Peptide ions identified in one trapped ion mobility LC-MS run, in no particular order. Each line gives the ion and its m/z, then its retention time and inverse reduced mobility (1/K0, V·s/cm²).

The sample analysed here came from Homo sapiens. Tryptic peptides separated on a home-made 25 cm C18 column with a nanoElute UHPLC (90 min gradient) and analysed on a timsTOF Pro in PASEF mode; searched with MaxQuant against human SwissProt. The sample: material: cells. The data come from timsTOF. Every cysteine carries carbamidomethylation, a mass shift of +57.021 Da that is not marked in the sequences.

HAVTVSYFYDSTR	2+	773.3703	36.3	1.075
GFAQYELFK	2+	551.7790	53.8	0.888
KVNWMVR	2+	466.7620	22.1	0.823
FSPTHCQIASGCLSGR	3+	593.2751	24.4	0.825
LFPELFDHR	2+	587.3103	54.4	0.922
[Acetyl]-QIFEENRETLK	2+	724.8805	61.4	1.029
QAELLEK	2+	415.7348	15.5	0.775
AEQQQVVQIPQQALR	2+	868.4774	42.0	1.097
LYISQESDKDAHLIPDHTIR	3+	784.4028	34.9	1.045
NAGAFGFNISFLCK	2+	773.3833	78.8	1.047
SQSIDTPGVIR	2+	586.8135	27.6	0.887
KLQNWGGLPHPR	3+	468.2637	25.0	0.773
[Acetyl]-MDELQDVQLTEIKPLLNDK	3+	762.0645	67.1	0.989
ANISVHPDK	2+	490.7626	8.3	0.842
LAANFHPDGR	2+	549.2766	15.8	0.889
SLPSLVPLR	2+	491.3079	56.6	0.853
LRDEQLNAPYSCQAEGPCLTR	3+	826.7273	34.5	0.960
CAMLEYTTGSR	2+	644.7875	28.9	0.920
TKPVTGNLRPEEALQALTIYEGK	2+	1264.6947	61.0	1.346
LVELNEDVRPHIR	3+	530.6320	30.7	0.867
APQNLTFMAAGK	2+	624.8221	38.8	0.943
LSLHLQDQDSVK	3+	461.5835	29.1	0.786
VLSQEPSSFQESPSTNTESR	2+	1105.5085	26.4	1.201
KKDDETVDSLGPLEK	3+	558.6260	24.0	0.812
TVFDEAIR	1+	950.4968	34.9	1.244
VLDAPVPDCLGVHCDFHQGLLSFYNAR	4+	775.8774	71.9	0.977
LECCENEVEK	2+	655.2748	9.5	0.962
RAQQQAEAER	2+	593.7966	0.6	0.910
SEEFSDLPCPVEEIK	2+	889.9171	57.3	1.104
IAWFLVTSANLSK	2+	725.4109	75.7	1.026
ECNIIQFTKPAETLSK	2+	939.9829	46.0	1.142
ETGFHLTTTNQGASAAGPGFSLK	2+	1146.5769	48.5	1.287
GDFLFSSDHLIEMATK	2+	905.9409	70.3	1.191
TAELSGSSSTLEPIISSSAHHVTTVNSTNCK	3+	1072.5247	43.6	1.134
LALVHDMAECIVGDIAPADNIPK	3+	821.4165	76.3	0.937
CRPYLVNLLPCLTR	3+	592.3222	70.3	0.823